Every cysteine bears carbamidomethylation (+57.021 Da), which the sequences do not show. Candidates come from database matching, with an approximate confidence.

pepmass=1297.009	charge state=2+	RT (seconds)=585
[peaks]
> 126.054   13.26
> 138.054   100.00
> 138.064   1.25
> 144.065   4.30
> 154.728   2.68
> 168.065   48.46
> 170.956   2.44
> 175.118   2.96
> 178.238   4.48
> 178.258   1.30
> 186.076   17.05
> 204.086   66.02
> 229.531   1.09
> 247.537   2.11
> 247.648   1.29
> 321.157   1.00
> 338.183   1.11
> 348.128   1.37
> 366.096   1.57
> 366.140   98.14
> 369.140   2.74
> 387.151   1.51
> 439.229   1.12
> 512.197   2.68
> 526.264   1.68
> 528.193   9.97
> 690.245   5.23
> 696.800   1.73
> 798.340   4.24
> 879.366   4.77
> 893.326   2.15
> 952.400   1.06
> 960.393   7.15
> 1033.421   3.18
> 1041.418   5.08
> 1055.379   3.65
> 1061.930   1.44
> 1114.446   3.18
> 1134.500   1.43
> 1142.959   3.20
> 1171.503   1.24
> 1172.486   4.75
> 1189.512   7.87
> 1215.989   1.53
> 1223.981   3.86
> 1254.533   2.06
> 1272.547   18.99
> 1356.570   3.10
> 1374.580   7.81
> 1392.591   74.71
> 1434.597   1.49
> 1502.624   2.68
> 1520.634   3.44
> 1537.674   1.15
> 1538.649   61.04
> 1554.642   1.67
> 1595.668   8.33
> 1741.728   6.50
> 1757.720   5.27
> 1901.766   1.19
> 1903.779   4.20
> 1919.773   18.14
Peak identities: 138.05 -> HexNAc fragment; 366.14 -> HexHexNAc; 1392.59 -> Y1; 204.09 -> HexNAc; 1538.65 -> Y1+Fuc; 168.07 -> HexNAc-2H2O; 1919.77 -> Y4; 186.08 -> HexNAc-H2O; 528.19 -> Hex2HexNAc; 1595.67 -> Y2; 1189.51 -> Y0; 960.39 -> Y4²⁺; 1741.73 -> Y2+Fuc; 1757.72 -> Y3; 1041.42 -> Y5²⁺; 879.37 -> Y3²⁺; 144.07 -> HexNAc fragment; 798.34 -> Y2²⁺; 175.12 -> y1; 369.14 -> b3-H2O; 512.20 -> HexHexNAcFuc; 696.80 -> Y1²⁺; 526.26 -> y4; 387.15 -> b3; 439.23 -> y3; 338.18 -> y2; 321.16 -> y2-NH3
Leading candidate: EEQYN[+1403.5073]STYR - 0.90
Modifications: an N-glycan of composition HexNAc3Hex4Fuc1 on N5
Elemental formula: C104H161N17O59
Monoisotopic mass: 2592.0121 Da
Backbone bonds with an ion: 5 of 8
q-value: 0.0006
Stretches of unproven order: E1-Q3, Y4-N5

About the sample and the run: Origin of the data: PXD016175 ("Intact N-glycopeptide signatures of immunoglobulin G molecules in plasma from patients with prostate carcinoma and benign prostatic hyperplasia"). The sample analysed here came from Homo sapiens. Experimental condition: material: blood plasma, purified IgG; clinical group: benign prostatic hyperplasia; extract: HILIC N-glycopeptide enrichment. Cleavage enzyme: trypsin. Spectra were acquired by HCD fragmentation; the instrument was Orbitrap Fusion Lumos.